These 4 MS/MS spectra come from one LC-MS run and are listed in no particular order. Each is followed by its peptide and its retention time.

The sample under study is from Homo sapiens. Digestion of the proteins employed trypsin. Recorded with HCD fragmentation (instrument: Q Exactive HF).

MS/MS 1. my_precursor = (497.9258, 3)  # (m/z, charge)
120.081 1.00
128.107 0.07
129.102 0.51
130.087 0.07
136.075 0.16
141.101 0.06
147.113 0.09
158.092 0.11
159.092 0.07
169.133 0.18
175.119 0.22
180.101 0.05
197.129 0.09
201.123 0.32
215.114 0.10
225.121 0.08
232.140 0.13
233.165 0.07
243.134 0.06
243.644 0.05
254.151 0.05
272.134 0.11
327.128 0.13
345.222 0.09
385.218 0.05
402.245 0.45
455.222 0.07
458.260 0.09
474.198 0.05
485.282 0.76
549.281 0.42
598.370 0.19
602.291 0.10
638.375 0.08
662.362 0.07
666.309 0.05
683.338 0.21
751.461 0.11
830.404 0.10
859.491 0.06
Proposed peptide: DIKPDNFLM(+15.99)GIGR, probability 99%
Assigned peaks: imm. F 120.081 | y1-NH3 158.092 | y1 175.119 | a2 201.123 | y2-NH3 215.114 | y2 232.140 | int(PDN) 327.128 | y3 345.222 | y4-NH3 385.218 | y4 402.245 | int(KPDN) 455.222 | int(PDNF) 474.198 | y5-CH4SO 485.282 | y5 549.281 | y6-CH4SO 598.370 | y6 662.362 | b6-NH3 666.309 | b6 683.338 | b7 830.404
RT (min): 69.5

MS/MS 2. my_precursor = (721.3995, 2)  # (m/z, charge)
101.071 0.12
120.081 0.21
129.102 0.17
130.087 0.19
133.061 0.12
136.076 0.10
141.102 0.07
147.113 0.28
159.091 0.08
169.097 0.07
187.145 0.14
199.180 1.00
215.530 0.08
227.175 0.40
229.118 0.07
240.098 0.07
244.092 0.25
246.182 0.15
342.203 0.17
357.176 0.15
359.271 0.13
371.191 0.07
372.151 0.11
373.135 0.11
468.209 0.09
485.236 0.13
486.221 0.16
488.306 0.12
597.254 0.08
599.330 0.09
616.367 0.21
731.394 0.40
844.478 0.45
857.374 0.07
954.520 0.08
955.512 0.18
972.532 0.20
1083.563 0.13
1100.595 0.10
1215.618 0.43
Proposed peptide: LLDQQLDQELVK, probability 99%
Assigned peaks: imm. Q 101.071 | y1-H2O 129.102 | y1-NH3 130.087 | y1 147.113 | a2 199.180 | b2 227.175 | int(LD) 229.118 | int(DQ) 244.092 | y2 246.182 | b3 342.203 | int(LDQ) 357.176 | int(QEL) 371.191 | int(DQQ) 372.151 | int(DQE) 373.135 | int(LDQQ) 485.236 | int(LDQE) 486.221 | y4 488.306 | y5 616.367 | y6 731.394 | y7 844.478 | y8-H2O 954.520 | y8-NH3 955.512 | y8 972.532 | y9-NH3 1083.563 | y9 1100.595 | y10 1215.618
RT (min): 65.7

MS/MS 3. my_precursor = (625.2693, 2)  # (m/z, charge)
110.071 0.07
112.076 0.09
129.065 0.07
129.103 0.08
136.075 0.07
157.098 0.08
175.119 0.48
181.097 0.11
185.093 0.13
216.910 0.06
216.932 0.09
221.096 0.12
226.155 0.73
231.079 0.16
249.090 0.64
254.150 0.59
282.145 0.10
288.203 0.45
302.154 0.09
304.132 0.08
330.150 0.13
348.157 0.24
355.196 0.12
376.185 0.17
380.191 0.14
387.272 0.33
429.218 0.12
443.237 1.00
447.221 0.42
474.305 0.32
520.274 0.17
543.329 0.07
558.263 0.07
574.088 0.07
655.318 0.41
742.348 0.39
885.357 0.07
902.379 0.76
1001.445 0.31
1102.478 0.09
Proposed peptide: M(+15.99)TVC(+57.02)SPDGPGGR, probability 99%
Assigned peaks: y1 175.119 | b2-CH4SO 185.093 | a2 221.096 | b2-H2O 231.079 | b2 249.090 | b3-H2O 330.150 | b3 348.157 | y5 443.237 | y6 558.263 | y7 655.318 | y8 742.348 | y9-NH3 885.357 | y9 902.379 | y10 1001.445
RT (min): 19.5

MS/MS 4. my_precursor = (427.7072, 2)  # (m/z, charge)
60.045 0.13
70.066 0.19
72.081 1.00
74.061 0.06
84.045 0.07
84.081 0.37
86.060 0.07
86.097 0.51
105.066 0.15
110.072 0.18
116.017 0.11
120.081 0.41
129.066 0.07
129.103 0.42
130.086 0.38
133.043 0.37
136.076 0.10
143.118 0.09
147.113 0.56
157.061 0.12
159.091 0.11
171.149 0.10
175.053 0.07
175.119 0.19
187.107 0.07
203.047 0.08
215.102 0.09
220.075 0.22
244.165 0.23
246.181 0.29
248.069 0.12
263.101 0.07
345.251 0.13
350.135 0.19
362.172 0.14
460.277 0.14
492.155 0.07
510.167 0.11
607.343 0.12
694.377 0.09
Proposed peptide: C(+57.02)SFDVVK, probability 99%
Assigned peaks: imm. S 60.045 | imm. V 72.081 | imm. K-NH3 84.081 | imm. F 120.081 | y1-H2O 129.103 | y1-NH3 130.086 | a1 133.043 | y1 147.113 | int(DV-CO) 187.107 | int(DV) 215.102 | a2 220.075 | y2 246.181 | b2 248.069 | int(FD) 263.101 | y3 345.251 | int(SFD) 350.135 | int(FDV) 362.172 | y4 460.277 | b4-H2O 492.155 | b4 510.167 | y5 607.343 | y6 694.377
RT (min): 35.4